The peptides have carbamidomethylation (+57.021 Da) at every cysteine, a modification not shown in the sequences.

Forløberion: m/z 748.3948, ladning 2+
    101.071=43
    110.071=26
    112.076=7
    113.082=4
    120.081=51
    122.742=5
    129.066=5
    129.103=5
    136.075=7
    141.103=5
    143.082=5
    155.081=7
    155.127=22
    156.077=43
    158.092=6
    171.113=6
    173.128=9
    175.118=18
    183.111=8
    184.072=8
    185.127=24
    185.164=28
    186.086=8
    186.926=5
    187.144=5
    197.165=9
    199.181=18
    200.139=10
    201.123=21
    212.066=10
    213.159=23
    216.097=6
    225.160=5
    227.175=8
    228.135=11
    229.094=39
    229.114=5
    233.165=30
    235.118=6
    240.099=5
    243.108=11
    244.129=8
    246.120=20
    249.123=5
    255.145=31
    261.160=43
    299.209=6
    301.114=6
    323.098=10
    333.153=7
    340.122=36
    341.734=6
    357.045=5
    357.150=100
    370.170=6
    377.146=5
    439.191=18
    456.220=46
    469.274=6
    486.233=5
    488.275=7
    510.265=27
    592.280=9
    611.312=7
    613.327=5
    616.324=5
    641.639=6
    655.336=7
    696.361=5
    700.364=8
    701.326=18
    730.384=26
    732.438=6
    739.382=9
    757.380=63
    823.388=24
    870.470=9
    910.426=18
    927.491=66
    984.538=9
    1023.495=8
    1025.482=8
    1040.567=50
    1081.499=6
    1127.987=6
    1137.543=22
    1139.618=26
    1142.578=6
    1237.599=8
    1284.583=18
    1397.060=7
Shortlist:
1. NNQVLGIGSGSTIVH (99%)
PTMs: none; Share of listed intensity explained: 43%; Bonds covered: 11 of 14; Protein match: Ribose-5-phosphate isomerase (RPIA, P49247); Taxon: Homo sapiens; Precursor neutral mass: 1494.775 Da; Order not shown by the fragments: G10-S11, T12-I13
Ion assignments:
357.150: b3
927.491: y10
757.380: y8
1040.567: y11
456.220: b4
101.071: imm(Q)
156.077: y1
229.094: b2
340.122: b3-NH3
255.145: y2
110.071: imm(H)
439.191: b4-NH3
228.135: internal GIG
212.066: b2-NH3
870.470: y9
739.382: precursor-H2O^2
700.364: y7
469.274: y4
613.327: y6

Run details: Sample source (organism): Homo sapiens. Experimental condition: material: formalin-fixed paraffin-embedded tumor tissue; clinical group: diffuse large B-cell lymphoma; mixed: patient tumor and super-SILAC cell line standard; extract: tryptic peptides, strong anion exchange fractionation. Precursor fragmentation: HCD.